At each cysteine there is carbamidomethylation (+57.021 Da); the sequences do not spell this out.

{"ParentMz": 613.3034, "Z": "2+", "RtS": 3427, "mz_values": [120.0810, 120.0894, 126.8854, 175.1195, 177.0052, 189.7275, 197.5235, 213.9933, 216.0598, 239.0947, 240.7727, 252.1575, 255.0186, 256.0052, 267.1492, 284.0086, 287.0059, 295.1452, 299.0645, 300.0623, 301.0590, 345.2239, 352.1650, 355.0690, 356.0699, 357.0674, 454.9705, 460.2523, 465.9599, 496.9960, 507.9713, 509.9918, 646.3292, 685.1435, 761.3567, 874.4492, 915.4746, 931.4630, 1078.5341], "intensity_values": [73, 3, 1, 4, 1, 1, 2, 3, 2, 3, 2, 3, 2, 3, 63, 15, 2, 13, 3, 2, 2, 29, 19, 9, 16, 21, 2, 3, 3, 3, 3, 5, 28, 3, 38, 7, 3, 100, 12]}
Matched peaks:
m/z 175.12: y1
m/z 345.22: y3
m/z 460.25: y4
m/z 646.33: y5
m/z 761.36: y6
m/z 874.45: y7
m/z 931.46: y8
m/z 1078.53: y9
m/z 295.15: b2
m/z 352.17: b3
m/z 267.15: a2
m/z 120.08: imm F
Interpretation: FFGLDWDGLR - 0.99
Share of listed intensity explained: 77% | From protein: Myotonin-protein kinase (DMPK, Q09013) | Protein positions: 339-348

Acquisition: Taxonomy: Homo sapiens. Fragmentation technique: HCD.